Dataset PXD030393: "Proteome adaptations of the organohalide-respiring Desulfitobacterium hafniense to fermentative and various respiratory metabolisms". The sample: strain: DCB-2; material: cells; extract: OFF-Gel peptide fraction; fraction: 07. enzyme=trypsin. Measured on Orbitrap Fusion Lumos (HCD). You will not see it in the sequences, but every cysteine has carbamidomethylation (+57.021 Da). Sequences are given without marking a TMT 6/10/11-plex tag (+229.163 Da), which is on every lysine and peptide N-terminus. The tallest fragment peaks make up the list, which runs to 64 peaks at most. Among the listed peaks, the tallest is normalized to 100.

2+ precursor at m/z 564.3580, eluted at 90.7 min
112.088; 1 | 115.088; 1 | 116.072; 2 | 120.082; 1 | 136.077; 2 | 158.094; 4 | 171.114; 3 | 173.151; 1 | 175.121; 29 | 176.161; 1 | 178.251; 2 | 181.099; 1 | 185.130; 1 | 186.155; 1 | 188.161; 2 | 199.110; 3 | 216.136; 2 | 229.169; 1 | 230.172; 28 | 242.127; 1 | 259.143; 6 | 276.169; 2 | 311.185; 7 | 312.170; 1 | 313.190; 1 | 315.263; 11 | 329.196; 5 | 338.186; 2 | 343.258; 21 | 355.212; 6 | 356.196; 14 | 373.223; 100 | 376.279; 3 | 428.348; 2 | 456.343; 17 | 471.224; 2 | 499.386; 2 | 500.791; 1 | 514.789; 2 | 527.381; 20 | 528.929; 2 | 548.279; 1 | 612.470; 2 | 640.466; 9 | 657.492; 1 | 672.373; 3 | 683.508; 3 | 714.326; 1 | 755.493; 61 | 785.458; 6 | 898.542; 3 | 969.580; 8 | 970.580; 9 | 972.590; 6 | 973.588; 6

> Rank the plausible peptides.
LLALDPTR
Estimated confidence: confident, 99%
Alternative assignments: none found

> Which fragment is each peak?
373.22  y3+
755.49  b5+
175.12  y1+
230.17  tag ion
343.26  b1+
527.38  b3+
456.34  b2+
356.20  y3-NH3+
315.26  a1+
640.47  b4+
785.46  y7+
259.14  y2-NH3+
355.21  y3-H2O+
158.09  y1-NH3+
171.11  internal PT-CO
199.11  internal PT
672.37  y6+
428.35  a2+
276.17  y2+
499.39  a3+
471.22  y4-NH3+
612.47  a4+
112.09  imm. R-NH3
181.10  internal PT-H2O
185.13  internal LA